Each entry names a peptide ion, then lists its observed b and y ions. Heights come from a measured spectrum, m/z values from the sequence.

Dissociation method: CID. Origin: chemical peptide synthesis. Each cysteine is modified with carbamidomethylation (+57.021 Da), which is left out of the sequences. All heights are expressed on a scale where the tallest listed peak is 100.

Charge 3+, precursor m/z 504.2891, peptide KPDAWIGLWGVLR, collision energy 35
444.293;100 <y4>
534.287;87 <b9^2+>
630.372;76 <y5>
441.248;59 <b8^2+>
315.690;38 <y5^2+>
881.488;32 <b8>
768.404;25 <b7>
562.798;16 <b10^2+>
387.271;15 <y3>
612.332;15 <b11^2+>
400.742;12 <y7^2+>
598.298;12 <b5>
288.203;11 <y2>
372.232;11 <y6^2+>
457.285;11 <y8^2+>
711.382;11 <b6>
668.874;10 <b12^2+>
800.478;9 <y7>
384.706;8 <b7^2+>
412.219;5 <b4>
743.456;5 <y6>
175.119;4 <y1>
299.653;3 <b5^2+>
356.195;3 <b6^2+>
691.883;3 <y12^2+>
550.324;2 <y9^2+>
643.356;2 <y11^2+>
171.095;1 <b3^2+>
341.182;1 <b3>

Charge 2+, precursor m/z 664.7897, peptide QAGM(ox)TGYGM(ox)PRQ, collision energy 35
400.230;100 <y3>
604.287;65 <y5>
600.760;53 <y11^2+>
591.755;45 <b11^2+>
824.372;45 <y7>
925.420;40 <y8>
929.349;40 <b9>
565.242;23 <y10^2+>
767.350;23 <y6>
547.266;16 <y4>
725.292;11 <b7>
536.731;9 <y9^2+>
404.160;7 <b4>
505.208;7 <b5>
1129.476;7 <y10>
1182.503;6 <b11>
1072.455;5 <y9>
562.229;4 <b6>
782.314;4 <b8>
303.178;2 <y2>
257.124;1 <b3>
463.213;1 <y8^2+>

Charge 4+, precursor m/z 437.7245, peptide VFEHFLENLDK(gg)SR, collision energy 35
550.274;100 <y12^3+>
501.251;50 <y11^3+>
544.788;21 <y8^2+>
619.316;14 <y4>
423.725;13 <y6^2+>
504.289;9 <y3>
262.151;7 <y2>
412.551;7 <y9^3+>
508.745;6 <b8^2+>
247.144;5 <b2>
366.704;5 <y5^2+>
175.119;4 <y1>
252.648;4 <y3^2+>
458.237;4 <y10^3+>
565.287;4 <b9^2+>
310.162;3 <y4^2+>
513.246;3 <b4>
618.323;3 <y9^2+>
330.661;2 <b5^2+>
451.724;2 <b7^2+>
488.246;2 <y7^2+>
525.260;2 <b12^3+>
686.852;2 <y10^2+>
387.203;1 <b6^2+>
622.801;1 <b10^2+>
732.400;1 <y5>

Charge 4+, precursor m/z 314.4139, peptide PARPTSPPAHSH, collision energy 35
305.669;100 <b6^2+>
386.532;67 <y11^3+>
354.195;53 <b7^2+>
380.168;28 <y3>
323.159;25 <y6^2+>
190.587;21 <y3^2+>
438.240;20 <b9^2+>
548.258;20 <y5>
243.109;15 <y2>
367.193;14 <b11^3+>
262.153;13 <b5^2+>
362.853;13 <y10^3+>
451.205;11 <y4>
338.182;9 <b10^3+>
402.722;9 <b8^2+>
156.077;8 <y1>
274.632;5 <y5^2+>
366.675;5 <y7^2+>
610.331;3 <b6>
169.097;2 <b2>
226.106;2 <y4^2+>
325.198;2 <b3>
422.251;2 <b4>
163.103;1 <b3^2+>
465.725;1 <y9^2+>

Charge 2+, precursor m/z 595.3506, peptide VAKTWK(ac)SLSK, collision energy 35
891.493;100 <y7>
510.298;95 <y8^2+>
586.335;91 <b5>
790.446;56 <y6>
545.816;34 <y9^2+>
400.255;19 <b4>
434.261;18 <y4>
604.366;17 <y5>
299.208;12 <b3>
1043.588;12 <b9>
756.440;11 <b6>
956.556;10 <b8>
1019.588;10 <y8>
234.145;7 <y2>
843.472;4 <b7>
347.229;3 <y3>
522.298;3 <b9^2+>
302.687;2 <y5^2+>
478.782;2 <b8^2+>
1090.625;1 <y9>

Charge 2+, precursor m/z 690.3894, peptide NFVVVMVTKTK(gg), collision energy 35
591.346;100 <y4>
821.455;90 <y6>
920.523;83 <y7>
490.298;78 <y3>
362.203;76 <y2>
361.187;67 <b3>
633.368;61 <y10^2+>
1019.592;57 <y8>
460.255;49 <b4>
890.480;46 <b8>
559.324;45 <b5>
789.433;43 <b7>
1119.623;35 <b10>
262.119;27 <b2>
261.156;26 <y1>
1018.575;23 <b9>
1118.660;18 <y9>
560.315;16 <b10^2+>
460.765;11 <y7^2+>
510.300;4 <y8^2+>
345.711;3 <y5^2+>
411.231;2 <y6^2+>
690.414;2 <y5>

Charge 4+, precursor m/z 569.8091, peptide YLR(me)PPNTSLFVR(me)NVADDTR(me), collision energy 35
667.365;100 <y11^2+>
610.823;80 <y10^2+>
667.361;54 <y17^3+>
520.236;53 <y4>
528.795;33 <b9^2+>
710.881;32 <y12^2+>
290.182;28 <y2>
428.737;21 <b7^2+>
472.253;21 <b8^2+>
529.632;20 <b13^3+>
537.289;20 <y9^2+>
602.330;18 <b10^2+>
761.405;16 <y13^2+>
591.273;13 <y5>
705.055;10 <y18^3+>
378.214;9 <b6^2+>
562.654;9 <b14^3+>
793.944;9 <b13^2+>
651.864;8 <b11^2+>
663.018;8 <b17^3+>
755.420;8 <b6>
843.478;8 <b14^2+>
277.155;7 <b2>
507.939;7 <y13^3+>
586.333;7 <b15^3+>
445.246;6 <y11^3+>
447.271;6 <b3>
474.256;6 <y12^3+>
487.754;6 <y8^2+>
405.209;5 <y3>
407.551;5 <y10^3+>
696.701;5 <b18^3+>
856.468;5 <b7>
943.500;5 <b8>
491.617;3 <b12^3+>
544.324;3 <b4>
545.953;2 <y14^3+>
736.922;2 <b12^2+>
818.426;2 <y14^2+>
1044.547;2 <b18^2+>
189.135;1 <y1>
358.528;1 <y9^3+>
624.676;1 <b16^3+>
804.385;1 <y7>
878.996;1 <b15^2+>
1056.584;1 <b9>
1057.079;1 <y18^2+>

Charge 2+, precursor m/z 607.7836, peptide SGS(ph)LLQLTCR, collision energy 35
677.340;100 <y5>
549.281;97 <y4>
436.197;87 <y3>
790.424;38 <y6>
335.150;30 <y2>
538.227;16 <b5>
779.370;13 <b7>
666.286;11 <b6>
564.268;9 <y9^2+>
903.508;8 <y7>
395.716;6 <y6^2+>
535.757;6 <y8^2+>
312.059;3 <b3>
425.143;3 <b4>
452.258;2 <y7^2+>
880.418;2 <b8>
1040.448;2 <b9>
175.119;1 <y1>

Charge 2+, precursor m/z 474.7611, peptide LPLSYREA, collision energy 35
418.219;100 <y7^2+>
738.378;26 <y6>
625.294;24 <y5>
211.144;11 <b2>
430.237;9 <b7^2+>
538.262;8 <y4>
835.431;8 <y7>
219.098;5 <y2>
324.228;5 <b3>
369.693;5 <y6^2+>
375.199;2 <y3>
411.260;2 <b4>

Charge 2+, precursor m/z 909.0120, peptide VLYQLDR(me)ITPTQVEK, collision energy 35
1116.641;100 <b9>
701.383;46 <y6>
1085.631;29 <y9>
1541.869;23 <b13>
1015.594;18 <b8>
1442.800;17 <b12>
802.936;16 <y13^2+>
1670.911;14 <b14>
802.430;12 <y7>
1314.742;11 <b11>
732.393;7 <b6>
375.224;6 <y3>
721.904;6 <b12^2+>
1200.658;6 <y10>
503.282;4 <y4>
543.319;4 <y9^2+>
771.438;4 <b13^2+>
859.478;4 <y14^2+>
1313.742;4 <y11>
604.330;3 <y5>
276.155;2 <y2>
504.282;2 <b4>
558.824;2 <b9^2+>
617.366;2 <b5>
657.874;2 <b11^2+>
835.959;2 <b14^2+>
902.509;2 <b7>
915.515;2 <y8>
376.223;1 <b3>
600.833;1 <y10^2+>
1441.801;1 <y12>
1604.864;1 <y13>

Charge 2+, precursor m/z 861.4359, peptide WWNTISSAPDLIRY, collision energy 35
1021.531;100 <y9>
776.430;59 <y6>
934.499;22 <y8>
1349.706;17 <y12>
770.899;15 <b13^2+>
701.341;13 <b5>
1134.615;13 <y10>
847.467;11 <y7>
338.182;8 <y2>
946.442;8 <b8>
1235.663;8 <y11>
373.166;6 <b2>
1384.690;6 <b12>
564.350;5 <y4>
487.209;4 <b3>
588.257;4 <b4>
451.266;3 <y3>
788.373;3 <b6>
679.377;2 <y5>
1158.521;2 <b10>
768.396;1 <y13^2+>
875.405;1 <b7>
1271.605;1 <b11>